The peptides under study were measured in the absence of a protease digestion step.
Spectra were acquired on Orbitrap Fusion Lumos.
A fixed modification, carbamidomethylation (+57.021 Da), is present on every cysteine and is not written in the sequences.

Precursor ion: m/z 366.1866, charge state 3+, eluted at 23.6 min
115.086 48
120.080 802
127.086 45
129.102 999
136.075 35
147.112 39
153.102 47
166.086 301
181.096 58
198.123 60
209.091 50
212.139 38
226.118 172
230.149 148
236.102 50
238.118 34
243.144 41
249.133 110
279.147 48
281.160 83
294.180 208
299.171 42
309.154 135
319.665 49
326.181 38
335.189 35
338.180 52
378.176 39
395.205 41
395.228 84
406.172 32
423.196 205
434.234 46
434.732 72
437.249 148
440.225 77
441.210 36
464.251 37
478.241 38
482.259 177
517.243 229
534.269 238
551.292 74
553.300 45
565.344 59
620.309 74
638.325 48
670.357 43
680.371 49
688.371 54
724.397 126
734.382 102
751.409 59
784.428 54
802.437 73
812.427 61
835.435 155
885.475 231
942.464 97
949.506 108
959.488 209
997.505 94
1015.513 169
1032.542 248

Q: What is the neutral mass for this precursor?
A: Multiplying (m/z − 1.00728) by 3 gives a neutral mass of 1095.538 Da.

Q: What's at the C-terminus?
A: The residue is phenylalanine (F).

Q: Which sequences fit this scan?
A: {"M[+15.9949]PQNKSTKF": 0.99}

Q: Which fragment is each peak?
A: 120.08 -> immonium F; 166.09 -> y1; 181.10 -> b2-CH4SO; 294.18 -> y2; 309.15 -> b3-CH4SO; 395.23 -> y3; 423.20 -> b4-CH4SO; 464.25 -> y4-H2O; 482.26 -> y4; 551.29 -> b5-CH4SO; 638.33 -> b6-CH4SO; 724.40 -> y6; 835.44 -> y7-NH3; 949.51 -> y8
Apparently also in the isolation window: M[+15.9949]AKADKVRY, 3+, precursor 366.53. Ions: 338.18 -> y2; 437.25 -> y3; 565.34 -> y4; 680.37 -> y5; 751.41 -> y6